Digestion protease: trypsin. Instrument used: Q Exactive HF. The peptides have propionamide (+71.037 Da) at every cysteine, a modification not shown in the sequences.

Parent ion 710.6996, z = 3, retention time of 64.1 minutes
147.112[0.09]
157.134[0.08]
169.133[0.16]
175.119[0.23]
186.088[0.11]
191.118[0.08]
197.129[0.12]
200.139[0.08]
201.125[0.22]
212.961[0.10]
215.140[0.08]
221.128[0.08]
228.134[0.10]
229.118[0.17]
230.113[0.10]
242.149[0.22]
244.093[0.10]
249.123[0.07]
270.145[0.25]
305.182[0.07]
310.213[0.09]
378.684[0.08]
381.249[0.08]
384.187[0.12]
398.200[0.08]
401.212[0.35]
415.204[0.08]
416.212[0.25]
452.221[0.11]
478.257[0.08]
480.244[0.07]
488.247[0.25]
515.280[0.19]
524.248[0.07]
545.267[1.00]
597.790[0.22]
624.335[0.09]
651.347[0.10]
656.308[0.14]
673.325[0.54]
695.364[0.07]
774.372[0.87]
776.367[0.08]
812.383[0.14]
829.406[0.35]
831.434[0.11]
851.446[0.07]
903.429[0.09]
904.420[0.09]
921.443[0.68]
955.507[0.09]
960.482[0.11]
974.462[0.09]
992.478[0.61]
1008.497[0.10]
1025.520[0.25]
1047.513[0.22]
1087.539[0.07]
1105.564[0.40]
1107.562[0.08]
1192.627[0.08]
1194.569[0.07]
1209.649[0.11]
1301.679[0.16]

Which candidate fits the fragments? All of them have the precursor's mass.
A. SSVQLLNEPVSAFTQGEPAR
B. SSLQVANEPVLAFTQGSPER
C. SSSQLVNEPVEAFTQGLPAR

B, which is SSLQVANEPVLAFTQGSPER.

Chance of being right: 0.99
Fragment annotation:
545.267	y(5)+
774.372	y(7)+
921.443	y(8)+
992.478	y(9)+
673.325	y(6)+
1105.564	y(10)+
401.212	y(3)+
829.406	b(8)+
488.247	y(4)+
416.212	b(4)+
1025.520	b(10)+
270.145	b(3)-H2O+
175.119	y(1)+
201.125	internal-SL
242.149	internal-LQ
515.280	b(5)+
169.133	internal-PV-CO
1301.679	y(12)+
656.308	y(6)-NH3+
812.383	b(8)-NH3+
197.129	internal-PV
384.187	y(3)-NH3+
1209.649	b(12)+
186.088	internal-AN
452.221	y(8)-H2O++
228.134	internal-QV
651.347	y(12)++
230.113	internal-TQ
244.093	internal-NE
1008.497	b(10)-NH3+
974.462	y(9)-H2O+
904.420	y(8)-NH3+
310.213	internal-PVL
903.429	y(8)-H2O+
398.200	b(4)-H2O+
221.128	internal-FT-CO
381.249	internal-PVLA
378.684	y(7)-H2O++
1192.627	b(12)-NH3+
200.139	internal-QV-CO
1087.539	y(10)-H2O+
249.123	internal-FT